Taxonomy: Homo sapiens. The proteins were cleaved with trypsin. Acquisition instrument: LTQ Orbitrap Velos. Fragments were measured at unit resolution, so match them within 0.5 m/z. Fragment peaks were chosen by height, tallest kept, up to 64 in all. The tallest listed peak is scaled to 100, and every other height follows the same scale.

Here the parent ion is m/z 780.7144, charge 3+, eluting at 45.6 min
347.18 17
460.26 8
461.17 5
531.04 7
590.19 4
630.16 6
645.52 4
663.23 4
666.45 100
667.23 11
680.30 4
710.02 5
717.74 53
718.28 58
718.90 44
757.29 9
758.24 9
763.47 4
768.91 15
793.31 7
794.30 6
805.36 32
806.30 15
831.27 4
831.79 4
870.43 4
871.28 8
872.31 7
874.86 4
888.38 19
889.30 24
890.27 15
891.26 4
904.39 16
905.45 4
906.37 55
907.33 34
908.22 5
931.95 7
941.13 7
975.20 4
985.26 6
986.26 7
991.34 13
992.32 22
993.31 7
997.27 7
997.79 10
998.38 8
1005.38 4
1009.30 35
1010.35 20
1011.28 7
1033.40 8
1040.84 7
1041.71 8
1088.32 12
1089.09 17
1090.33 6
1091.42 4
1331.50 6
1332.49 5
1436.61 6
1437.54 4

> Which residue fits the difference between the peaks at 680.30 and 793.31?
The step is 113.01; leucine or isoleucine (L/I) has residue mass 113.08 and matches it.

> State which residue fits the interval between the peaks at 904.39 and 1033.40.
Between the peaks lies a gap of 129.01, matching glutamate (E), for which the residue mass is 129.04.

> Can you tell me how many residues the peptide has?
22 residues.

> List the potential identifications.
ETTFNSLLCPSGGEVSEELSLK
Chance of being right: 99%

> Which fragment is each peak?
666.45 y13^2, 718.28 y6, 906.37 b8, 717.74 y14^2, 1009.30 b9, 907.33 b8 13C, 805.36 y7, 889.30 b8-NH3, 992.32 b9-NH3, 1010.35 b9 13C, 888.38 b8-H2O, 347.18 y3, 904.39 y8, 806.30 y7 13C, 890.27 b8-NH3 13C, 991.34 b9-H2O, 1088.32 b21-H2O^2 or b10-H2O, 997.79 b19^2, 460.26 y4, 1033.40 y9, 993.31 b9-NH3 13C, 1040.84 b20^2, 793.31 b7, 1331.50 y13, 1436.61 b14, 1332.49 y13 13C, 663.23 b6-NH3, 1437.54 b14 13C, 680.30 b6, 905.45 y8 13C

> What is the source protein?
Alpha-2-macroglobulin (A2M, P01023), residues 913 to 934.

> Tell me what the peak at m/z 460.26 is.
The peak at m/z 460.26 is y4: the last 4 residues (LSLK), charge 1+.